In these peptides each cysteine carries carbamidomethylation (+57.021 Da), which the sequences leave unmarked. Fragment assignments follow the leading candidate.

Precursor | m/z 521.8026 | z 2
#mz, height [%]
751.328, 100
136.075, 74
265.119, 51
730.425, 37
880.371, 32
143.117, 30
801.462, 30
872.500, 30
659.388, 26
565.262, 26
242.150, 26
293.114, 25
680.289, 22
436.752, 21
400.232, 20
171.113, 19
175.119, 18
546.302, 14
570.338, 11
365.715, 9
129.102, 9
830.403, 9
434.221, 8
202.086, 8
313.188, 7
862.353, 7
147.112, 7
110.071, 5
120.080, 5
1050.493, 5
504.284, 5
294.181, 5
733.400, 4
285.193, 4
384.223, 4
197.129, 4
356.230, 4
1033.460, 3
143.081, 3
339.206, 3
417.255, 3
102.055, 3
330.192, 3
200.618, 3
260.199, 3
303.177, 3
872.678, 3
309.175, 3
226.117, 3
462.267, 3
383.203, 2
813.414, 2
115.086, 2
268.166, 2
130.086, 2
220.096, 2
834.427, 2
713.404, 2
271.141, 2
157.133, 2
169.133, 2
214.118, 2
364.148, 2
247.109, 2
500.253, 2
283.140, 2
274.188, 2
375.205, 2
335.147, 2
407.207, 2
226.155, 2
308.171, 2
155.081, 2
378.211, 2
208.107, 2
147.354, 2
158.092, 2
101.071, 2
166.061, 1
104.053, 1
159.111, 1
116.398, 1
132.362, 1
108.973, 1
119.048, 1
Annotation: 730.425 y6; 143.117 a2; 801.462 y7; 872.500 y8; 659.388 y5; 242.150 b3; 436.752 y8++; 400.232 y3-NH3; 171.113 b2; 175.119 y1; 546.302 y4; 365.715 y6++; 313.188 b4; 285.193 a4; 384.223 b5; 356.230 a5; 417.255 y3; 102.055 Imm-E; 330.192 y5++; 713.404 y6-NH3; 214.118 int(AAA); 158.092 y1-NH3
Rank 1: GLAAALENKR (confidence 99%)
Modified residues: none; Elemental formula: C44H79N15O14; Theoretical neutral mass: 1041.5931 Da; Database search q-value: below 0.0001
Likely also present: YEADMCVR/2 at m/z 522.22, with 274.188 y2; 293.114 b2; 434.221 y3; 565.262 y4; 680.289 y5; 751.328 y6; 880.371 y7

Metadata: Source species: Homo sapiens. The sample: material: retinal pigment epithelium, organelle-enriched fraction; clinical group: no AMD (Minnesota Grading System stage 1). The peptides result from digestion with trypsin. MS used: Orbitrap Fusion Lumos.